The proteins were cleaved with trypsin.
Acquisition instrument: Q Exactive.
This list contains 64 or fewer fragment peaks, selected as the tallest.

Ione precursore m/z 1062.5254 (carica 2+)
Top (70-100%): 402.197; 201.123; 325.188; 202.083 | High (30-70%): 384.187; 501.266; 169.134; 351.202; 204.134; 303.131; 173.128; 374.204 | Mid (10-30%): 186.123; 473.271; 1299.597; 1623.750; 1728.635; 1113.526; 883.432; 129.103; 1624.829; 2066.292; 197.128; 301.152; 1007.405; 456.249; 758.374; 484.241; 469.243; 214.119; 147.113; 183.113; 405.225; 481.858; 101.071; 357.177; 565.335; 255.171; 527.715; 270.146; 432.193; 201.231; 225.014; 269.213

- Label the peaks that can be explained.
  402.197  b4
201.123  b2
325.188  int(PVQ)
202.083  int(SN)
384.187  b4-H2O
501.266  b5
169.134  int(VP-CO)
351.202  y3
204.134  y2
303.131  int(TSN)
173.128  a2
374.204  a4
186.123  y2-H2O
473.271  a5
1299.597  y11
1113.526  y10
883.432  y8
129.103  y1-H2O
197.128  int(VP)
301.152  int(SNV)
484.241  b5-NH3
214.119  int(NV)
147.113  y1
183.113  b2-H2O
101.071  Imm-Q
565.335  y5
270.146  b3-H2O
432.193  int(GC[+57.0215]TL)

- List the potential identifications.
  {"VTSNVPVQWTETGC[+57.0215]TLFGK": "almost certain"}

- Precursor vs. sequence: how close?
  Calc. m/z 1062.5251, error +0.2 ppm.

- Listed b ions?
  b2, b4 and b5.